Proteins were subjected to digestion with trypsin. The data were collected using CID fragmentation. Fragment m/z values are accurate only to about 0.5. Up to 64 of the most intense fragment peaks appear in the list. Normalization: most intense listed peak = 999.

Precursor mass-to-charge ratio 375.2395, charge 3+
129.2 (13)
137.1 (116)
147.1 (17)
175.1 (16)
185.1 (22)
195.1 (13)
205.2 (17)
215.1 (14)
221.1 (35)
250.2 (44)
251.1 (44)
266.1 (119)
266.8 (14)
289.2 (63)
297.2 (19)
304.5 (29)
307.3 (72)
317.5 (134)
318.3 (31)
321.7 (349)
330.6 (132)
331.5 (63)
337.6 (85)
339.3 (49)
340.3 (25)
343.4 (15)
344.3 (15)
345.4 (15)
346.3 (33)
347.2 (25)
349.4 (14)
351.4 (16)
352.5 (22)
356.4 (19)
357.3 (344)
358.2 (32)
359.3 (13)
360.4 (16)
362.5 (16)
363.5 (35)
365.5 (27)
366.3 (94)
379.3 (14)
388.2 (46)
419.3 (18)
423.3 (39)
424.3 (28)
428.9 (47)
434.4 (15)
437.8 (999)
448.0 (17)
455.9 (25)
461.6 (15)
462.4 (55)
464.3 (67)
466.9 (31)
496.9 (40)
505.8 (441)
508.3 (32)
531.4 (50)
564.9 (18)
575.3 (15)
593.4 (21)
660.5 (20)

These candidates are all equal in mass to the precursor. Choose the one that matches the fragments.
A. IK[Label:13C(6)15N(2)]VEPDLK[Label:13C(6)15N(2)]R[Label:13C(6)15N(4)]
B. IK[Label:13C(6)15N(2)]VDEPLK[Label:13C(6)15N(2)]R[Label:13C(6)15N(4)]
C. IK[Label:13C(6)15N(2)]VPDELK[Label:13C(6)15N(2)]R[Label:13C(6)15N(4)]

B, that is, IK[Label:13C(6)15N(2)]VDEPLK[Label:13C(6)15N(2)]R[Label:13C(6)15N(4)].

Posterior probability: 0.99
Fragment annotation:
  185.1 y1
  250.2 b2
  266.1 y4++
  330.6 y5++
  337.6 y8+++ or b6-NH3++
  388.2 y6++
  437.8 y7++
  464.3 b4
  505.8 y8++
  531.4 y4
  593.4 b5